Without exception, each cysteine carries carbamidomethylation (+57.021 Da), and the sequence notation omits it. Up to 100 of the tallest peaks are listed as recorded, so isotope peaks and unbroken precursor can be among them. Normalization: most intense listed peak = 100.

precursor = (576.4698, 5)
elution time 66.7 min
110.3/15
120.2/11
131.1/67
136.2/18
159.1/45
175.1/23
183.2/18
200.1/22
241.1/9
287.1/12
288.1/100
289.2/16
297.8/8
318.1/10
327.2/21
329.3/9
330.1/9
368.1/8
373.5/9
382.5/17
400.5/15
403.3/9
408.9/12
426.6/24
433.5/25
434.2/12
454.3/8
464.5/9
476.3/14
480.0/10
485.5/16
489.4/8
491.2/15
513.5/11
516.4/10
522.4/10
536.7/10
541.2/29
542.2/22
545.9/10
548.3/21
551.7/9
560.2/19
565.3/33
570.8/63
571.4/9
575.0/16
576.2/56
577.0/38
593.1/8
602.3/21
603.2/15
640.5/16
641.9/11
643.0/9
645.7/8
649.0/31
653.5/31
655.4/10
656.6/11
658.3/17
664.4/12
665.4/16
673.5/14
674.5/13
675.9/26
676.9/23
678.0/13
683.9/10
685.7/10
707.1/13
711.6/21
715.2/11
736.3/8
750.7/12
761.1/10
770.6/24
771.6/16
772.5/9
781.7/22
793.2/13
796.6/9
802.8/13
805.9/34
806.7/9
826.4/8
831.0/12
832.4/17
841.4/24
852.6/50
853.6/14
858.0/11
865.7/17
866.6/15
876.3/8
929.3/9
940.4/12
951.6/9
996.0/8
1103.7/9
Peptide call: SAQVSEGHDMDHYAADAAAVAQHLDLR
Confidence: 99%
PTMs: none
Molecular formula: C120H184N38O43S
Monoisotopic mass: 2877.3100 Da
Precursor mass error: +0.9 ppm
Backbone bonds with an ion: 15 of 26
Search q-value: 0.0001
Source protein: Non-heme haloperoxidase (TK0001_1926, A0A2N9AMF4)
Order taken from the database: S1-A2, V4-E6, G7-H12, A15-D16, A21-Q22
Fragment assignments: y1 at 175.1, y2 at 288.1, y3 at 403.3, y4 at 516.4, y5 at 653.5, y7 at 852.6, y8 at 951.6, y13^2 at 675.9, y14^2 at 711.6, y15^2 at 793.2, b2 at 159.1, b3 at 287.1, b6 at 602.3, b16^2 at 858.0, b18^2 at 929.3, a2 at 131.1, immonium H at 110.3, immonium Y at 136.2, y7 M+1 at 853.6

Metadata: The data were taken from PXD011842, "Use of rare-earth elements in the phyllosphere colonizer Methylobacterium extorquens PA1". The sample was prepared from Methylorubrum extorquens PA1. Recorded for this sample: strain: PA1; material: bacterial cells; setting: in planta (Arabidopsis thaliana phyllosphere). The digestion used trypsin. The mass spectrometer used was Orbitrap Fusion, with HCD as the fragmentation method. Fragment masses are of low resolution, good to about 0.5 m/z.